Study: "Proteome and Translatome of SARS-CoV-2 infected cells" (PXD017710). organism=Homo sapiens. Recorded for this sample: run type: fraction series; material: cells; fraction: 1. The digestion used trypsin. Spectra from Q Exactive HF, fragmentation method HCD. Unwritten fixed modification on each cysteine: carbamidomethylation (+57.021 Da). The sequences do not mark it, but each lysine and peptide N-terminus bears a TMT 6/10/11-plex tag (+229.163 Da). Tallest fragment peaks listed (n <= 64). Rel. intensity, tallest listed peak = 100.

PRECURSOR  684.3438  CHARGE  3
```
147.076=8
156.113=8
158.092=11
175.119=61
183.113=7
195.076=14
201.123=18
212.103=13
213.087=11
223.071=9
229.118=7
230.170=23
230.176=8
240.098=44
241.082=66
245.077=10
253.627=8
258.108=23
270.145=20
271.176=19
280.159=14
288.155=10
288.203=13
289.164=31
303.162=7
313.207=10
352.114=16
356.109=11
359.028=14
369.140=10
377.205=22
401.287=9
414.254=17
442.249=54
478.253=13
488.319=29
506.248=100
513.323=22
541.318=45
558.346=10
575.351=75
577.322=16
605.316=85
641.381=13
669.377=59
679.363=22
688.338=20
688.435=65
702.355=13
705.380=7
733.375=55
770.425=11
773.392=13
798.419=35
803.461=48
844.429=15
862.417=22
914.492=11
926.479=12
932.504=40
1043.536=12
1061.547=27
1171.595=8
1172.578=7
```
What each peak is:
175.119 → y1 +R
288.203 → y2 +I
401.287 → y3 +L
488.319 → y4 +S
575.351 → y5 +S
688.435 → y6 +I
803.461 → y7 +D
932.504 → y8 +E
1061.547 → y9 +E
773.392 → y13++
377.205 → b1 +M(ox)
506.248 → b2 +E
605.316 → b3 +V
733.375 → b4 +Q
862.417 → b5 +E
158.092 → y1-NH3
271.176 → y2-NH3
914.492 → y8-H2O
1043.536 → y9-H2O
1171.595 → y10-H2O
1172.578 → y10-NH3
442.249 → b2-CH4SO
541.318 → b3-CH4SO
669.377 → b4-CH4SO
798.419 → b5-CH4SO
926.479 → b6-CH4SO
478.253 → a2
577.322 → a3
705.380 → a4
183.113 → internal IS-H2O
201.123 → internal IS
229.118 → internal EV
240.098 → internal QE-H2O
245.077 → internal ED
258.108 → internal QE
270.145 → internal ISS-H2O
288.155 → internal ISS
230.170 → whole tag
Plausible peptides:
- M(ox)EVQEQEEDISSLIR (almost certain)
Calculated monoisotopic mass: 2050.0091 Da
Mass error: +0.2 ppm
Share of listed intensity explained: 74%
Cleavages seen: 14 of 14
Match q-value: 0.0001
Taxon: Homo sapiens